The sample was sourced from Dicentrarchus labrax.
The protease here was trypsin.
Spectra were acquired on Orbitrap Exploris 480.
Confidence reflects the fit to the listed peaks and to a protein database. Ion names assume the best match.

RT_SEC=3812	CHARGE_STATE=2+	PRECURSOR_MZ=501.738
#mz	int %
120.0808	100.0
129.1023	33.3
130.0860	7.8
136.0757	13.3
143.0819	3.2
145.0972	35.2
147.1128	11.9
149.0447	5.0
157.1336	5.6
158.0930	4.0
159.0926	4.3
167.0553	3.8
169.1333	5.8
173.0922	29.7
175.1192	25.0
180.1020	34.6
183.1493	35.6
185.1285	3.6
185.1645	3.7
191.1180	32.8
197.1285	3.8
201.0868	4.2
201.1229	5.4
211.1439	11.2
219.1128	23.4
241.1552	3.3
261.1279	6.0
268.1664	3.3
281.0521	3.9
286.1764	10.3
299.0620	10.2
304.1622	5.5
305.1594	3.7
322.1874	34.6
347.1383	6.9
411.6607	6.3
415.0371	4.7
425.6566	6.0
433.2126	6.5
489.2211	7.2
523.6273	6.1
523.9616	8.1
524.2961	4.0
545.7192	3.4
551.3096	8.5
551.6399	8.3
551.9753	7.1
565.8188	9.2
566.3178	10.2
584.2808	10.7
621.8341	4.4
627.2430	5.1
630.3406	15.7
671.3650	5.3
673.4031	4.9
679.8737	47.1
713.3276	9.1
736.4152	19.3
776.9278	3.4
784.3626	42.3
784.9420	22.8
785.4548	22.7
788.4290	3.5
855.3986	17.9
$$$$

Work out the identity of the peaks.
y1 175.1192
y2 322.1874
y4 584.2808
y5 713.3276
y6 784.3626
y7 855.3986
b2 219.1128
y1-NH3 158.0930
y2-NH3 305.1594
a2 191.1180
imm. F 120.0808

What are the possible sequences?
FAAEFDFR, probability 99%

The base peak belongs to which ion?
That peak, m/z 120.0808, is imm. F: the immonium ion of phenylalanine.